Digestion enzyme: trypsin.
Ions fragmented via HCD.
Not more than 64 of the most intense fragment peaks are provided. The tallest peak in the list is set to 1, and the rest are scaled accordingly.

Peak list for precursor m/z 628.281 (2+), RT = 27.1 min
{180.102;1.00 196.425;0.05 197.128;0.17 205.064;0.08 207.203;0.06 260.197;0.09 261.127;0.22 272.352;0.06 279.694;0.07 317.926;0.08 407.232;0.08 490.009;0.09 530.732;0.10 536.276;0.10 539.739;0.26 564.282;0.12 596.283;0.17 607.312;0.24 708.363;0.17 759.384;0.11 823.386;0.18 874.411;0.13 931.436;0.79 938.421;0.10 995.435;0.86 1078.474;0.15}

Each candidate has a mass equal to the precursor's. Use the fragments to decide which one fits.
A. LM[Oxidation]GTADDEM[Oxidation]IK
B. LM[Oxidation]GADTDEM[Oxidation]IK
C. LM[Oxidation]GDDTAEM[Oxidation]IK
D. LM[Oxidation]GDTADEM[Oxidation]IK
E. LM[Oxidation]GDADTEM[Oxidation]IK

Chosen: C (LM[Oxidation]GDDTAEM[Oxidation]IK). Matches (b and y ions) = 6 for A, 6 for B, 9 for C, 7 for D and 7 for E.

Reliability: 0.99
Fragment matches: y9+ = 995.44; y9-CH4SO+ = 931.44; y5+ = 607.31; b2+ = 261.13; y7+ = 823.39; prec-CH4SO++ = 596.28; b2-CH4SO+ = 197.13; y6+ = 708.36; y10-CH4SO+ = 1078.47; y8-CH4SO+ = 874.41; y7-CH4SO+ = 759.38; y4+ = 536.28; y8+ = 938.42; y2+ = 260.20; y3+ = 407.23